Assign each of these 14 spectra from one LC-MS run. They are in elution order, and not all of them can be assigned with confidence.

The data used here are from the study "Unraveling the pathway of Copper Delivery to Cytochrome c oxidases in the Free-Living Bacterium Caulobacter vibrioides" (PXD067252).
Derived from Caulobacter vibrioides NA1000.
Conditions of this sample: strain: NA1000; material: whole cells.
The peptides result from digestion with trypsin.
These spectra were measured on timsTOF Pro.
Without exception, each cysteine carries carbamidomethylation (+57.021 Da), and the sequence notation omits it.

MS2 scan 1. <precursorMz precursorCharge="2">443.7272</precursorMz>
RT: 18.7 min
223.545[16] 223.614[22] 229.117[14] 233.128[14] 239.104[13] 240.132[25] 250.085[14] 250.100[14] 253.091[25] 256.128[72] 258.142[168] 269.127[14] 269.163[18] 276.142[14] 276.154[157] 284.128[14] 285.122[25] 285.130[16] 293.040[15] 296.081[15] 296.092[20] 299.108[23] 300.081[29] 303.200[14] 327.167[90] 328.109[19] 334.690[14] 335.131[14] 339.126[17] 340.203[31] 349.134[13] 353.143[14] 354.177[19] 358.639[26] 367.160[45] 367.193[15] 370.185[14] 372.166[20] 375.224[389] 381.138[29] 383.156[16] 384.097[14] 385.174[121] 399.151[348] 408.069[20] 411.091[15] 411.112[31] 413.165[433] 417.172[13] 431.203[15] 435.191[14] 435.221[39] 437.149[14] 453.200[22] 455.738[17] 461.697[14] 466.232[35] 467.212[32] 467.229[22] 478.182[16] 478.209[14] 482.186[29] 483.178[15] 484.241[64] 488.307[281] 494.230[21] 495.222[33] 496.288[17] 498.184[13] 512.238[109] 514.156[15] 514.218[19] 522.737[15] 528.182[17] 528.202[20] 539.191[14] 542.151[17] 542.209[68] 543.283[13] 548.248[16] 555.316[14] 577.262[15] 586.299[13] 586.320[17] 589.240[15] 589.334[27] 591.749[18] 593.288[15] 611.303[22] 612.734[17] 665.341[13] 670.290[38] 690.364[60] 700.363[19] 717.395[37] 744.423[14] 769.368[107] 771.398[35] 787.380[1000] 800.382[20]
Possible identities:
* VD[Dehydrated]SDIVEK (0.85)
* something unlisted (0.15)
Chemical formula: C38H63N9O15
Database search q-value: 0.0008
Peak annotations:
y2 +EK	276.154
y3 +V	375.224
y4 +I	488.307
y6 +SD	690.364
y7 +D[Dehydrated]	787.380
b3 +VD[Dehydrated]S	284.128
b4 +D	399.151
b5 +I	512.238
b6 +V	611.303
y2-H2O	258.142
y5-NH3	586.299
y7-H2O	769.368
b4-H2O	381.138
b5-H2O	494.230
b6-H2O	593.288
a3	256.128
a5	484.241
precursor-NH3^2	435.221
int(DI)	229.117
int(D[Dehydrated]SD)	300.081
int(D[Dehydrated]SDI)	413.165

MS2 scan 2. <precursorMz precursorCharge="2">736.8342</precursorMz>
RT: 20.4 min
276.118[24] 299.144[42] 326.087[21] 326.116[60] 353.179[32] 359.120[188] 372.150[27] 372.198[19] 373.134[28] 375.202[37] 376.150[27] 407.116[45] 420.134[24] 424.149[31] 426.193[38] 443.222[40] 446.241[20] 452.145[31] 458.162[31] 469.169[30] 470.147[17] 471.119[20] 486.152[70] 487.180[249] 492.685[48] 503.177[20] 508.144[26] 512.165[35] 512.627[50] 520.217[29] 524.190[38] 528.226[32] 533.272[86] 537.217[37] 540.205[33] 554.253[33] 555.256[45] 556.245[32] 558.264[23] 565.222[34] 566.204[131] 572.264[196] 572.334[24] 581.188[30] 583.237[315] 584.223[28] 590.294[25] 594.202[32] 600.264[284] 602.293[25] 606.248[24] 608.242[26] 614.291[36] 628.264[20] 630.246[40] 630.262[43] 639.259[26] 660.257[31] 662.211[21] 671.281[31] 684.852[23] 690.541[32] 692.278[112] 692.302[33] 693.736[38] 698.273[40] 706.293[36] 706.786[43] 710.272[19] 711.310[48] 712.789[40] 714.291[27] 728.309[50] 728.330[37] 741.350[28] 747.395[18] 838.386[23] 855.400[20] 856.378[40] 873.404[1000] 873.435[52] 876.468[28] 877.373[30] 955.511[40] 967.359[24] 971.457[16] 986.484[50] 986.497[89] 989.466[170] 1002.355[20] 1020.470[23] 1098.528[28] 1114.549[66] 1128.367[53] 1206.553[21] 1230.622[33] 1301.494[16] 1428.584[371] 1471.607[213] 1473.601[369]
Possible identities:
* NN[Deamidated]EQLPQDSAEAR (0.70)
* N[Deamidated]NEQLPQDSAEAR (0.25)
Positional isomers that this scan does not fully resolve.
Peak annotations for the first candidate:
y3 +EAR	375.202
y4 +A	446.241
y5 +S	533.272
y8 +PQD	873.404
y9 +L	986.484
y10 +Q	1114.549
b3 +NN[Deamidated]E	359.120
b4 +Q	487.180
b5 +L	600.264
y8-H2O	855.400
y8-NH3	856.378
b4-H2O	469.169
b4-NH3	470.147
b5-NH3	583.237
precursor-NH3^2	728.330
int(N[Deamidated]EQ)	373.134

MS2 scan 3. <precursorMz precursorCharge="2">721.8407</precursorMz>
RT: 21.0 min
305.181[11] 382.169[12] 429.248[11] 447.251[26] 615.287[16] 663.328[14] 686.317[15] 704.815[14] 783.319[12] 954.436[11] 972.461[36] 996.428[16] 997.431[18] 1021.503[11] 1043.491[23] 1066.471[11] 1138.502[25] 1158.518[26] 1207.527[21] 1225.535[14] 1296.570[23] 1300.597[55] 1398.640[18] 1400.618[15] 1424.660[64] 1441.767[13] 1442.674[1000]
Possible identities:
* AAAADASTVTDAASAK with a sodium ion in place of a proton (+21.982 Da) (unlocalised) (0.90)
Peak annotations:
y3 +SAK	305.181
y5 +AA	447.251
y10	972.461
y11 +A	1043.491
y12 +D	1158.518
y13^2 +A	615.287
y14 +A	1300.597
y15^2 +A	686.317
b11	996.428
b13 +AA	1138.502
b14 +S	1225.535
b15 +A	1296.570
y5-H2O	429.248
y10-H2O	954.436
b5-H2O	382.169
b14-H2O	1207.527
precursor	1442.674
b11+i	997.431

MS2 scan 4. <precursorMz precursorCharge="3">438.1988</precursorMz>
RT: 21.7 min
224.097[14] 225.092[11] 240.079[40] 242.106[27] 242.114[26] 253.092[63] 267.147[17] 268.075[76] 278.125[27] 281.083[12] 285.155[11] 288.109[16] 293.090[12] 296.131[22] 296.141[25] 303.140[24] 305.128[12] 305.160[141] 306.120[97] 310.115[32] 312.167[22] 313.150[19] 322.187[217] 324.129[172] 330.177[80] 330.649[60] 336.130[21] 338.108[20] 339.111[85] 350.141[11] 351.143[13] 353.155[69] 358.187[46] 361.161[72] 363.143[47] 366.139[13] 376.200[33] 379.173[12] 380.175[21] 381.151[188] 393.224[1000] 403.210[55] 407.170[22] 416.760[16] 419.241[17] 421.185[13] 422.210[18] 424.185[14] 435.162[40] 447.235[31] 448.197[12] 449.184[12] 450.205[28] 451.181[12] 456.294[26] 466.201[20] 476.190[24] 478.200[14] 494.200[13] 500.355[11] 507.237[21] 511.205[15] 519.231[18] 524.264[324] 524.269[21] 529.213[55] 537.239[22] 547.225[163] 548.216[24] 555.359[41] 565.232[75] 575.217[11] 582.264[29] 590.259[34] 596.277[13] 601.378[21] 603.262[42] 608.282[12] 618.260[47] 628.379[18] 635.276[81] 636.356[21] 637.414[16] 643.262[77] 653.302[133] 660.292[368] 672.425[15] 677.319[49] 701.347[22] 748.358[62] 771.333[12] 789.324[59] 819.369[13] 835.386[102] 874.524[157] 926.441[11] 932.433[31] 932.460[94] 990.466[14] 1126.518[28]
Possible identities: none found

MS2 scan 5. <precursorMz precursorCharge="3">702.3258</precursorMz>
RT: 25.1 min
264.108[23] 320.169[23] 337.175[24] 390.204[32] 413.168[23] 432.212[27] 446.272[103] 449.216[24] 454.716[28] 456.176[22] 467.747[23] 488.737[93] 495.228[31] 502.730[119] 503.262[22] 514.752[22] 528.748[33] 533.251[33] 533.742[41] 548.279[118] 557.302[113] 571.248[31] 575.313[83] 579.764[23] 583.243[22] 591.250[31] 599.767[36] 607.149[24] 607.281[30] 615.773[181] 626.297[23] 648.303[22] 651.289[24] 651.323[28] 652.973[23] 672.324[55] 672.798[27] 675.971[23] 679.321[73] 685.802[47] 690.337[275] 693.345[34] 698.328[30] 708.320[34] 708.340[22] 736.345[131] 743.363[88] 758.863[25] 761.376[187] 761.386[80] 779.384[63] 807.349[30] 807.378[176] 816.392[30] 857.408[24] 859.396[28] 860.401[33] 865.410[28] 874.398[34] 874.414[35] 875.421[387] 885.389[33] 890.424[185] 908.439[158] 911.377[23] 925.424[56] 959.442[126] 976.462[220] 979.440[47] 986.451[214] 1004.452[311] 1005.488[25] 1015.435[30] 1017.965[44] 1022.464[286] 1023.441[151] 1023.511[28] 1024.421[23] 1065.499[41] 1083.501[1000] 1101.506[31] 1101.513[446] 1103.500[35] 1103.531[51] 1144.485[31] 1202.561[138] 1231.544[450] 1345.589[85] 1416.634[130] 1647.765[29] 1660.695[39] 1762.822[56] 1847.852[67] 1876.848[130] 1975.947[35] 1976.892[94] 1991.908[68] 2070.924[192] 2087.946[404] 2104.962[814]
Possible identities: no peptide assigned

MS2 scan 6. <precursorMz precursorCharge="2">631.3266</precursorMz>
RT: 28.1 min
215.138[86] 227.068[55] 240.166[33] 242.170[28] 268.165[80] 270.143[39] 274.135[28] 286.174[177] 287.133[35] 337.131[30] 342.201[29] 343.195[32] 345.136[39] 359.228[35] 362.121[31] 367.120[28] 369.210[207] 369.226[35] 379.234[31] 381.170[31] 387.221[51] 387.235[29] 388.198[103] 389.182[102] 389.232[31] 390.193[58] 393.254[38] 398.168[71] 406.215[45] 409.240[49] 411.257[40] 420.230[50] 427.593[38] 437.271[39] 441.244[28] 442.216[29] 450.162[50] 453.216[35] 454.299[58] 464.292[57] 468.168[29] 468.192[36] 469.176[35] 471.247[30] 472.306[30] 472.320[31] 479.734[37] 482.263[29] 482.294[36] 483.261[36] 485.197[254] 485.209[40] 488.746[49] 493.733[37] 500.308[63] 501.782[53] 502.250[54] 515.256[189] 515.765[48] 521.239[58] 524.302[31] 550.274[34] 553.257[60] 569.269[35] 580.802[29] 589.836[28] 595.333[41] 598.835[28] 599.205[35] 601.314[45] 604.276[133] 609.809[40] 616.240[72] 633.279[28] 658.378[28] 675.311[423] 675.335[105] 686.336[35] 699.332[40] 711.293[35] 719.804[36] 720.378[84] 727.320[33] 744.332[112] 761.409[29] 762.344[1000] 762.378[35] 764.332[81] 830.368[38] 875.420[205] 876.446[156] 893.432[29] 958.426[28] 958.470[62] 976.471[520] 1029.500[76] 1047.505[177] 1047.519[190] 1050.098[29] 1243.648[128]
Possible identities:
* TLATISAT[Dehydrated]DQMK (0.90)
Chemical formula: C53H92N14O19S
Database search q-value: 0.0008
Peak annotations:
y3 +QMK	406.215
y4 +D	521.239
y5 +T[Dehydrated]	604.276
y6 +A	675.311
y7 +S	762.344
y8 +I	875.420
y9 +T	976.471
y9^2	488.746
y10 +A	1047.519
y11^2 +L	580.802
b2 +TL	215.138
b3 +A	286.174
b4 +T	387.221
b5 +I	500.308
b7 +SA	658.378
y3-H2O	388.198
y3-NH3	389.182
y7-H2O	744.332
y9-H2O	958.470
y9-H2O^2	479.734
y10-H2O	1029.500
y10-H2O^2	515.256
b3-H2O	268.165
b4-H2O	369.210
b5-H2O	482.294
a4	359.228
int(AT[Dehydrated]DQ)	398.168

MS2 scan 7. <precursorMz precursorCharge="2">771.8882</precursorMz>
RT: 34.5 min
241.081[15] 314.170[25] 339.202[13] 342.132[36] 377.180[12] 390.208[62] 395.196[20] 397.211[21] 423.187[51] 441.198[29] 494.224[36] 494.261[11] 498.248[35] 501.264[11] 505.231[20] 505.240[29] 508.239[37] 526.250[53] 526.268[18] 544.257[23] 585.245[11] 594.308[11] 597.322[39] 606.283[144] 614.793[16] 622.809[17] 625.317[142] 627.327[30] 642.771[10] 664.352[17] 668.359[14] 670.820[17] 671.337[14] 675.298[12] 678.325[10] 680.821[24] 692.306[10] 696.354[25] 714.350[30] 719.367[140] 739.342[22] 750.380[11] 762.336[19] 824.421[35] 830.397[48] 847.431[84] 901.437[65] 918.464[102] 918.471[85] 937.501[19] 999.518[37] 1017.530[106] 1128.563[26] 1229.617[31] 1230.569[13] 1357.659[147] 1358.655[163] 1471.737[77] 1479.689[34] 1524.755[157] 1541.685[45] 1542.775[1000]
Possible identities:
* ALETE[Dehydrated]VAQLTDQSR (0.50)
* ALET[Dehydrated]EVAQLTDQSR (0.40)
Positional isomers that this scan does not fully resolve.
Peak annotations for the first candidate:
y3 +QSR	390.208
y4 +D	505.240
y5 +T	606.283
y6 +L	719.367
y7 +Q	847.431
y8 +A	918.464
y9 +V	1017.530
y10 +E[Dehydrated]	1128.563
y11 +T	1229.617
y12 +E	1358.655
y13 +L	1471.737
b3 +ALE	314.170
b5 +TE[Dehydrated]	526.250
b6 +V	625.317
b7 +A	696.354
b8 +Q	824.421
b9 +L	937.501
y7-NH3	830.397
y8-NH3	901.437
y9-H2O	999.518
y12-H2O^2	670.820
b4-H2O	397.211
b5-H2O	508.239
a6	597.322
a7	668.359
precursor	1542.775
int(ETE[Dehydrated])	342.132
int(ETE[Dehydrated]V)	441.198

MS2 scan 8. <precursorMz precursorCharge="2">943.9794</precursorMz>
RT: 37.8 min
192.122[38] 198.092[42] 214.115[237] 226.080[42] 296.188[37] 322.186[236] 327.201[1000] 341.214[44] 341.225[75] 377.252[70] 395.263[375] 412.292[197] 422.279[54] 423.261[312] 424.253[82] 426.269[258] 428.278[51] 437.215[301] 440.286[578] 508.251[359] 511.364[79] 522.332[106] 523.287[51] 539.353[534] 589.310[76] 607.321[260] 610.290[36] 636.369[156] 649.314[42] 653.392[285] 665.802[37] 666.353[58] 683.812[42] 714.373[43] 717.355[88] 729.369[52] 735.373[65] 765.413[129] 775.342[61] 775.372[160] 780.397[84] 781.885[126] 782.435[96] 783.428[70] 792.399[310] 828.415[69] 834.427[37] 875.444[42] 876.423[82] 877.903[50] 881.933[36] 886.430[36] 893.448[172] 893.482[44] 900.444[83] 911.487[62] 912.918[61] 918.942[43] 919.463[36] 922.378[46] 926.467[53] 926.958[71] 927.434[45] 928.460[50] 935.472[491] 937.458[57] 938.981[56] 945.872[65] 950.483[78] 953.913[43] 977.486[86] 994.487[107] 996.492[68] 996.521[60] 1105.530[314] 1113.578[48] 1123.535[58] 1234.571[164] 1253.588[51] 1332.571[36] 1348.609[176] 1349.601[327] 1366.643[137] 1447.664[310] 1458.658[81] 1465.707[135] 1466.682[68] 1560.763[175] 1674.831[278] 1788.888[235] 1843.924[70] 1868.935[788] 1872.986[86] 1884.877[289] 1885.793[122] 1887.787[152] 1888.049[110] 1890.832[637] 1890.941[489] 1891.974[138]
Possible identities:
* VNLIVNEE[Dehydrated]TTGQVADFR (0.60)
* VNLIVNEET[Dehydrated]TGQVADFR (0.25)
* something unlisted (0.15)
Positional isomers that this scan does not fully resolve.
Peak annotations for the first candidate:
y2 +FR	322.186
y3 +D	437.215
y4 +A	508.251
y5 +V	607.321
y6 +Q	735.373
y7 +G	792.399
y8 +T	893.448
y9 +T	994.487
y10 +E[Dehydrated]	1105.530
y11 +E	1234.571
y12 +N	1348.609
y13 +V	1447.664
y14 +I	1560.763
b2 +VN	214.115
b3 +L	327.201
b4 +I	440.286
b5 +V	539.353
b6 +N	653.392
b7 +E	782.435
b8 +E[Dehydrated]	893.482
y5-H2O	589.310
y6-H2O	717.355
y7-NH3	775.372
y8-H2O	875.444
y8-NH3	876.423
y12-H2O^2	665.802
y15-H2O^2	828.415
b4-H2O	422.279
b4-NH3	423.261
b5-NH3	522.332
b6-NH3	636.369
b7-NH3	765.413
b9-NH3	977.486
a4	412.292
precursor-NH3^2	935.472

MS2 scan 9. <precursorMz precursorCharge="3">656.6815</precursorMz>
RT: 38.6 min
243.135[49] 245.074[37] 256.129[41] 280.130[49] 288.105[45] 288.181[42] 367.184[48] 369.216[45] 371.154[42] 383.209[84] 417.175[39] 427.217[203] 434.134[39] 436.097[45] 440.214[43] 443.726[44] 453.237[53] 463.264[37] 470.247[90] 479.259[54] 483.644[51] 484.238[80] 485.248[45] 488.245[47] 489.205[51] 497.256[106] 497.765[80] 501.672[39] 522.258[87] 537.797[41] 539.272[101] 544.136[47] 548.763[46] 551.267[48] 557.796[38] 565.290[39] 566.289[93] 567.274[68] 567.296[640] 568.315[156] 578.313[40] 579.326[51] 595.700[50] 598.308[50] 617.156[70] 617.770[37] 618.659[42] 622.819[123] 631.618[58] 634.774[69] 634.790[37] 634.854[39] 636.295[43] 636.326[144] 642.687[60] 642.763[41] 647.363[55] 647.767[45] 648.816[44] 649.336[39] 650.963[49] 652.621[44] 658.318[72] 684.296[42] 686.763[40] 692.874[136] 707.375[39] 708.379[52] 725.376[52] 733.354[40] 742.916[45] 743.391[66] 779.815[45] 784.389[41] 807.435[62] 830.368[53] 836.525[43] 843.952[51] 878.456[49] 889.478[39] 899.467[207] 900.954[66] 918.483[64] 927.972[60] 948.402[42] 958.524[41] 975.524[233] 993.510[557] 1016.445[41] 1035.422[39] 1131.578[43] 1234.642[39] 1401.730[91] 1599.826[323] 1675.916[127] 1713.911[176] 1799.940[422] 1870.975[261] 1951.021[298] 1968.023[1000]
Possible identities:
* PASLDQLLHPTIDPSAHR (0.99)
Chemical formula: C86H138N26O27
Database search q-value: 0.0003
Peptide ends: one end was not made by the enzyme
Peak annotations:
y3 +AHR	383.209
y4 +S	470.247
y5 +P	567.296
y9	993.510
y9^2	497.256
y13^2	742.916
y14 +D	1599.826
y16 +SL	1799.940
y17 +A	1870.975
b3 +PAS	256.129
b4 +L	369.216
b5 +D	484.238
b7 +QL	725.376
b9 +LH	975.524
b13	1401.730
y8-H2O	878.456
y8-NH3^2	440.214
y9-H2O^2	488.245
b7-H2O	707.375
b9-H2O^2	479.259
b11-H2O^2	578.313
b12-H2O^2	634.854
precursor	1968.023
int(DPSA)	371.154
int(PTID)	427.217

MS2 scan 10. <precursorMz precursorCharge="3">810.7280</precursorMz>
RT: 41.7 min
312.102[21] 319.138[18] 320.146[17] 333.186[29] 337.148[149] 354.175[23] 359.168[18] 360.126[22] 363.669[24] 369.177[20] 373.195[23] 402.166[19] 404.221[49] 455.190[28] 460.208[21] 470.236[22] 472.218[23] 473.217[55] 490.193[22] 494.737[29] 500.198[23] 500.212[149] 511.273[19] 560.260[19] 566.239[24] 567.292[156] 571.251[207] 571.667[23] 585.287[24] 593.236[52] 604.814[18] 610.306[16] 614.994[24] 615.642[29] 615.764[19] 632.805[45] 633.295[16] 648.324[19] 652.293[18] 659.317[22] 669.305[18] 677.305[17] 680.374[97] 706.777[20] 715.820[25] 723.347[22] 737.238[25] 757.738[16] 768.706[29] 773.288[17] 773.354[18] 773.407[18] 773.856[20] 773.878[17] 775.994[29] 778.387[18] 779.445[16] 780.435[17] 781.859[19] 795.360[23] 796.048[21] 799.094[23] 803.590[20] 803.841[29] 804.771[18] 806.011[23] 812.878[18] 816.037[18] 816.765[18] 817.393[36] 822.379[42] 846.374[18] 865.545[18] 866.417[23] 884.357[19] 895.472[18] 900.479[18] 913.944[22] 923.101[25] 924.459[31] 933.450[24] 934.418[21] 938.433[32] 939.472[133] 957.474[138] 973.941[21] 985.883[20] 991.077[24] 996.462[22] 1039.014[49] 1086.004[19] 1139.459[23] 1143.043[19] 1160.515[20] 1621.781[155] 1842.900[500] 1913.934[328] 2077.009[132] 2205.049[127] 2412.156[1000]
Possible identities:
* QPQYAPLSVEEQVCVIYAGTR with a sodium ion in place of a proton (+21.982 Da) (unlocalised) (0.90)
Peak annotations:
y3 +GTR	333.186
y4 +A	404.221
y5 +Y	567.292
y6 +I	680.374
y7 +V	779.445
y8 +C	939.472
y8^2	470.236
y11^2 +E[Cation:Na]QV	659.317
y16	1842.900
y17 +A	1913.934
y17^2	957.474
y18 +Y	2077.009
y18^2	1039.014
y19 +Q	2205.049
b3 +QPQ	354.175
y20-NH3^2	1143.043
b3-NH3	337.148
b4-NH3	500.212
b5-NH3	571.251

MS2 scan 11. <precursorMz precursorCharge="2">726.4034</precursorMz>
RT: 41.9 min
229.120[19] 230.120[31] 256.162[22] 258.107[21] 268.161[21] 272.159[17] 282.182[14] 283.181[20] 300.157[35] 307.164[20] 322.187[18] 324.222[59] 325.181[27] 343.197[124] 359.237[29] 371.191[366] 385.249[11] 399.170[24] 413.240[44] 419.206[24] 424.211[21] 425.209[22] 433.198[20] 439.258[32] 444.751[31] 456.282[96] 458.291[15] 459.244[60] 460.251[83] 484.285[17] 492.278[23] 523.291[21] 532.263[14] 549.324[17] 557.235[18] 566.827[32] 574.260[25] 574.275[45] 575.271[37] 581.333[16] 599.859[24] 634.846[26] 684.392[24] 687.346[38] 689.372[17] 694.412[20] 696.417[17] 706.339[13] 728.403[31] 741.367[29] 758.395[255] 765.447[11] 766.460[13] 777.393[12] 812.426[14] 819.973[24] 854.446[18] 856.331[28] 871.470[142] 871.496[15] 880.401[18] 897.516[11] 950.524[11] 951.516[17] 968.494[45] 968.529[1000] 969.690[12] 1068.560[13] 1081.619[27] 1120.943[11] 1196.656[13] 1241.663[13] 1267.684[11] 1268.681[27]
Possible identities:
* LAADIPLAIDHFR (0.99)
Chemical formula: C67H106N18O18
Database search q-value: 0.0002
Peptide ends: one end was not made by the enzyme
Peak annotations:
y2 +FR	322.187
y3 +H	459.244
y4 +D	574.275
y5 +I	687.346
y6 +A	758.395
y7 +L	871.470
y8 +P	968.529
y9 +I	1081.619
y10 +D	1196.656
y11 +A	1267.684
b3 +LAA	256.162
b4 +D	371.191
b5 +I	484.285
b6 +P	581.333
b7 +L	694.412
b8 +A	765.447
y6-NH3	741.367
y7-NH3	854.446
y8-H2O	950.524
y8-NH3	951.516
a4	343.197
a5	456.282
int(DI)	229.120
int(AAD)	258.107
int(PLA)	282.182
int(ADI)	300.157
int(LAID)	413.240

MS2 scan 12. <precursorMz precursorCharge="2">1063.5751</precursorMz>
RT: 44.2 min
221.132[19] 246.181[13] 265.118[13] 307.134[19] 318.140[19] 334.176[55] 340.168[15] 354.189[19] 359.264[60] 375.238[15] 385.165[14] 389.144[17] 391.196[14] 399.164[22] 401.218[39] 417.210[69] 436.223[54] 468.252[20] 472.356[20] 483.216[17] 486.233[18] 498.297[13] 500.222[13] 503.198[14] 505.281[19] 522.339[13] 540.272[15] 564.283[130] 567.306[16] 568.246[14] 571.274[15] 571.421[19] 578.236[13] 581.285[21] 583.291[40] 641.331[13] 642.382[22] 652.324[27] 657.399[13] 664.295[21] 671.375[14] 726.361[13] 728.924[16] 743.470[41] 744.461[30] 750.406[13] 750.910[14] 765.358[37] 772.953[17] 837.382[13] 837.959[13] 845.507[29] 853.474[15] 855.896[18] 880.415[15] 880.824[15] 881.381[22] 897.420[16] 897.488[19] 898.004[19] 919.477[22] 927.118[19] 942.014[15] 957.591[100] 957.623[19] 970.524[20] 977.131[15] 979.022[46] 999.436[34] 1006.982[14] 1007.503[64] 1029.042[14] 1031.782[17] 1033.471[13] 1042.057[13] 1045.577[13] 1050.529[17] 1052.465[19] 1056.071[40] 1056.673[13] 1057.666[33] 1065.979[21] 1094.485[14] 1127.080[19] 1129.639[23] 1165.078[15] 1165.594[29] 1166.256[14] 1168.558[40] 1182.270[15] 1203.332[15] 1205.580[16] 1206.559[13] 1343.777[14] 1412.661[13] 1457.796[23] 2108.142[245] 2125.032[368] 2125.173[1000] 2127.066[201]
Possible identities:
* AVYTFSNN[Deamidated]TAVLTGDVILVK (0.85)
* AVYTFSNNTAVLTGDVILVK isolated at M+1 (0.05)
The extra dalton could be deamidation or an isotope peak.
Chemical formula: C97H156N22O31
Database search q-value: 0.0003
Peak annotations for the first candidate:
y2 +VK	246.181
y3 +L	359.264
y4 +I	472.356
y5 +V	571.421
y7 +GD	743.470
y9 +LT	957.591
y10 +V	1056.673
y13 +N[Deamidated]TA	1343.777
y14 +N	1457.796
b3 +AVY	334.176
b9	999.436
y16-NH3^2	837.959
b4-H2O	417.210
b5-H2O	564.283
b7-H2O	765.358
b8-NH3	881.381
b10-H2O	1052.465

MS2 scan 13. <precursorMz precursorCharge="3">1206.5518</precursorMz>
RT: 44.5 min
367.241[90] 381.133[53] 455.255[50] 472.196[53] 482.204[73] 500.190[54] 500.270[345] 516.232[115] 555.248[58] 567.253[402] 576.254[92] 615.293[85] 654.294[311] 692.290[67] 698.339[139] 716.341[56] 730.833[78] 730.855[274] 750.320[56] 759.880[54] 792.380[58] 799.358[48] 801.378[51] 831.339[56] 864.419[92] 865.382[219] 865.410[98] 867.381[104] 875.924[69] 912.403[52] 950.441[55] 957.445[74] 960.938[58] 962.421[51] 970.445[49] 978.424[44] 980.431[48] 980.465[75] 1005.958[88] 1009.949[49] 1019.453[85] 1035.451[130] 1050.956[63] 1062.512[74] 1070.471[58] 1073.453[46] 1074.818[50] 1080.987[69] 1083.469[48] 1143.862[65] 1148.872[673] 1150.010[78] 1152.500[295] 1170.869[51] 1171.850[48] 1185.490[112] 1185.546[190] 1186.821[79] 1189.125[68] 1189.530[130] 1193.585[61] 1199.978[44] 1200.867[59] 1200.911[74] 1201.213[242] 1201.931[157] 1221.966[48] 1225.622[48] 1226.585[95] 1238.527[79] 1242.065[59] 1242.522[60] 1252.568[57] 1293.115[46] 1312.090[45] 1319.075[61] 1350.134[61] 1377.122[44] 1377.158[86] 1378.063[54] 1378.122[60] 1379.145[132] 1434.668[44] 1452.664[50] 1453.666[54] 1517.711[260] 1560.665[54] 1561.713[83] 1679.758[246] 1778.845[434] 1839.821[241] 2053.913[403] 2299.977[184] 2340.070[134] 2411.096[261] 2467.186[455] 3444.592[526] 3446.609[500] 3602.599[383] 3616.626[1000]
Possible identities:
* VTDAIDTFGGGTANLMNVCYGPLVN[Deamidated]GNPNSPYCK (0.50)
* VTDAIDTFGGGTANLMNVCYGPLVNGN[Deamidated]PNSPYCK (0.35)
* something unlisted (0.15)
Positional isomers that this scan does not fully resolve.
Peak annotations for the first candidate:
y4	567.253
y5 +S	654.294
y7 +PN	865.382
y10^2 +N[Deamidated]GN	576.254
y13^2 +PLV	730.855
y14 +G	1517.711
y17^2 +VCY	970.445
y18 +N	2053.913
y22^2	1242.065
y26^2	1378.122
b5	500.270
b6 +D	615.293
b7 +T	716.341
b24	2467.186
y6-H2O	750.320
y8-NH3	962.421
y16-NH3^2	912.403
y24-H2O^2	1312.090
b7-H2O	698.339
precursor-NH3^3	1200.867

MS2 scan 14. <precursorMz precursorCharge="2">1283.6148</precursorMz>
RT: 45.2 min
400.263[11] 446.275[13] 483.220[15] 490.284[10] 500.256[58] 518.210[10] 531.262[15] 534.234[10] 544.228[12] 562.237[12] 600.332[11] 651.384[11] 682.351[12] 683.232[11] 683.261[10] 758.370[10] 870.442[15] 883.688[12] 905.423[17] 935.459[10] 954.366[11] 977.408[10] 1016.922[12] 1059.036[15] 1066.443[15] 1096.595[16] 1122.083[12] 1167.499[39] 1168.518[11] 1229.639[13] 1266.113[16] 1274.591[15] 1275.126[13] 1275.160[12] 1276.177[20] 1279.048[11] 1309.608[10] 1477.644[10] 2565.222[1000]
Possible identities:
* AGQSSMDEFLTGLSGTLN[Deamidated]GVVNGPGR isolated at M+1 (0.55)
* something unlisted (0.45)
Peak annotations:
y5	500.256
y9	870.442
b10	1066.443
b11 +T	1167.499
precursor-NH3^2	1274.591
precursor	2565.222